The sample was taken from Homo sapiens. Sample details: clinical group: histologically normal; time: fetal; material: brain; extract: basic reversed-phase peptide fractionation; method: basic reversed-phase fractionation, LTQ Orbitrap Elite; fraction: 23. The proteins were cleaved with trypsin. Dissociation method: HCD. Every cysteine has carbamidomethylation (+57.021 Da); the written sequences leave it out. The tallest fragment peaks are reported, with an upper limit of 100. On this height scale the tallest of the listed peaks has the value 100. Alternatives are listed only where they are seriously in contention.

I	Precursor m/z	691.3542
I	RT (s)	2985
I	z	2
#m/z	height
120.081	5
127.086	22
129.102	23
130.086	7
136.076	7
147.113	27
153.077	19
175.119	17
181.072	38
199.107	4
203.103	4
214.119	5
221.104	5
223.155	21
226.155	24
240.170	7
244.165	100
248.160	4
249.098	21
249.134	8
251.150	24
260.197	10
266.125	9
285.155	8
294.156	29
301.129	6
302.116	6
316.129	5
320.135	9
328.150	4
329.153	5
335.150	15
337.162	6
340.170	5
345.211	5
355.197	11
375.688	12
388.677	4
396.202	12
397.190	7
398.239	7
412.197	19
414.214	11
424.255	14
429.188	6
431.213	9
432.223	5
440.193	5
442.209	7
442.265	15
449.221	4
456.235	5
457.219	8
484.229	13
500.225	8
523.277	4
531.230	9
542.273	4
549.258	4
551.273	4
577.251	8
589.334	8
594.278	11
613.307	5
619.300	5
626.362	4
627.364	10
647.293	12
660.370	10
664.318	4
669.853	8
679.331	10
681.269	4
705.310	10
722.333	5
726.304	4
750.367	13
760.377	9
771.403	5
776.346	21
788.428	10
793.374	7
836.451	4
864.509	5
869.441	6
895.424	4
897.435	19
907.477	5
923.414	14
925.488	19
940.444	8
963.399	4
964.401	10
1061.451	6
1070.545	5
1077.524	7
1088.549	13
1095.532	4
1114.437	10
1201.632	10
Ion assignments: 120.081 is Imm-F | 129.102 is y1-18 | 130.086 is y1-17 | 136.076 is Imm-Y | 147.113 is y1 | 153.077 is a1 | 181.072 is b1 | 199.107 is internal PT | 226.155 is y2-18 | 244.165 is y2 | 266.125 is internal HQ | 294.156 is b2 | 301.129 is internal YH | 337.162 is internal HQA | 345.211 is y3 | 388.677 is b6-17^2 | 397.190 is b6^2 | 414.214 is internal LYH | 424.255 is y4-18 | 429.188 is internal YHQ | 442.265 is y4 | 457.219 is b3 | 484.229 is internal HQAF | 500.225 is internal YHQA | 542.273 is internal LYHQ | 589.334 is y5 | 594.278 is b4 | 660.370 is y6 | 705.310 is b5-17 | 722.333 is b5 | 771.403 is y7-17 | 776.346 is b6-17 | 788.428 is y7 | 793.374 is b6 | 907.477 is y8-18 | 923.414 is b7-17 | 925.488 is y8 | 940.444 is b7 | 1070.545 is y9-18 | 1088.549 is y9 | 1201.632 is y10
Peptide: [+43.0058]-HLYHQAFPTPK [secure]
Formula: C65H92N18O16
Precursor mass error: -0.0 ppm
Matched intensity: 53%
Cleavages seen: 10 of 10
Organism: Homo sapiens
Neutral mass: 1380.694 Da
Stretches of unproven order: none